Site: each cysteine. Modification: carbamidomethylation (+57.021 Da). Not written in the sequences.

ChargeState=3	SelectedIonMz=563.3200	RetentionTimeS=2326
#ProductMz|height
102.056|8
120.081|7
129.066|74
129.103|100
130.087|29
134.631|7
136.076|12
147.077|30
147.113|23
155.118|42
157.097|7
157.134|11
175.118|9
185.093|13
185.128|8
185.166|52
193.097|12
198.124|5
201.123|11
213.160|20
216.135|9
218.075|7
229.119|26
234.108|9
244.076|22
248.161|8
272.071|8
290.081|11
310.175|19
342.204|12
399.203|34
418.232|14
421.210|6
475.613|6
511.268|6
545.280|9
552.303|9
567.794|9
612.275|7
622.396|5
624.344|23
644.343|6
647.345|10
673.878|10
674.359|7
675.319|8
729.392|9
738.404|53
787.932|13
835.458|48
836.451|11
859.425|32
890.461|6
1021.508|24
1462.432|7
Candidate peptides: {"IVEVLLMKDRETNK": "confident, 99%"}
Elemental formula: C73H130N20O23S
Monoisotopic mass: 1686.9338 Da
Error: +2.6 ppm
Explained intensity: 41%
Bonds covered: 9 of 13
Order taken from the database: K8-D9, R10-N13
Peak labels:
| m/z | ion |
|---|---|
| 147.113 | y1 |
| 647.345 | y5 |
| 890.461 | y7 |
| 1021.508 | y8 |
| 511.268 | y8++ |
| 567.794 | y9++ |
| 624.344 | y10++ |
| 673.878 | y11++ |
| 738.404 | y12++ |
| 787.932 | y13++ |
| 213.160 | b2 |
| 342.204 | b3 |
| 129.103 | y1-H2O |
| 130.087 | y1-NH3 |
| 729.392 | y12-H2O++ |
| 185.166 | a2 |
| 102.056 | imm(E) |

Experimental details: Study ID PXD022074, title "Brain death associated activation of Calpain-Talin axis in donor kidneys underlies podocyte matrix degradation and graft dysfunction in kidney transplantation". The material is from Homo sapiens. Sample details: run type: fraction series; material: kidney cortex biopsy, pooled; fraction: gel slice 15. The proteins underwent trypsin digestion. Instrument used: Q Exactive HF.